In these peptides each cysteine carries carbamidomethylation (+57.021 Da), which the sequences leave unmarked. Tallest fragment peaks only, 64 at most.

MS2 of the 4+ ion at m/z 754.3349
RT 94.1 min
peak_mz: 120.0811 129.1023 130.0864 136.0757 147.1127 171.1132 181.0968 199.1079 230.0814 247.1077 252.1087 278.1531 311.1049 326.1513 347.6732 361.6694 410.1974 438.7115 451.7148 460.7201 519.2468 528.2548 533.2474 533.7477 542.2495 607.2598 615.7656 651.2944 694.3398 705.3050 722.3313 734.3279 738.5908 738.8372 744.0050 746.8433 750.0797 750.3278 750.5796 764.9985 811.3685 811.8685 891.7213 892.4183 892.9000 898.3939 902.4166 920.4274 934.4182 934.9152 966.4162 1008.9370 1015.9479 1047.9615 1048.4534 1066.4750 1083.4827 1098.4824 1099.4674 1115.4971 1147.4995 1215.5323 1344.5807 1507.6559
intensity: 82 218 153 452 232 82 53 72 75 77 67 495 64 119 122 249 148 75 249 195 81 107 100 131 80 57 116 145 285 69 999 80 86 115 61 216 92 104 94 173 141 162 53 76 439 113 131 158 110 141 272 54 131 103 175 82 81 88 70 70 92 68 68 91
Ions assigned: F immonium (120.0811), y1-H2O (129.1023), y1-NH3 (130.0864), Y immonium (136.0757), y1 (147.1127), int PT-CO (171.1132), int PT-H2O (181.0968), int PT (199.1079), b2 (252.1087), y2 (278.1531), int YM(ox) (311.1049), b6 2+ (326.1513), b7 2+ (361.6694), b8 2+ (410.1974), b9-H2O 2+ (451.7148), b9 2+ (460.7201), b10-H2O 2+ (533.2474), b10-H2O 2+ isotope (533.7477), b10 2+ (542.2495), b11-NH3 2+ (607.2598), b11 2+ (615.7656), b6 (651.2944), a7 (694.3398), b7-NH3 (705.3050), b7 (722.3313), y12 2+ (746.8433), prec-NH3 4+ (750.0797), prec-NH3 4+ isotope (750.3278), prec-NH3 4+ 2nd isotope (750.5796), y18 3+ (764.9985), y13 2+ (811.3685), y13 2+ isotope (811.8685), y14 2+ (892.9000), y8 (898.3939), b9-H2O (902.4166), b9 (920.4274), y15-CH4SO 2+ (934.4182), y15-CH4SO 2+ isotope (934.9152), y15 2+ (966.4162), b10-NH3 (1066.4750), y17 2+ (1098.4824), b20-H2O 2+ (1215.5323), prec 2+ (1507.6559)
Matches:
1. NHRDAGAPTYM(ox)YEFQYRPSFSSDMK 99%
Modified residues: oxidation on M11
Precursor mass error: -0.6 ppm
Species: Homo sapiens
Observed mass: 3013.310 Da
Residues whose order the peaks leave open: N1-H2, R3-G6, F14-R17, P18-D23

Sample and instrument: The sample material stems from Homo sapiens. Sample conditions: method: Q Exactive, LC-MS/MS. Enzyme: trypsin. How were the ions fragmented? By HCD.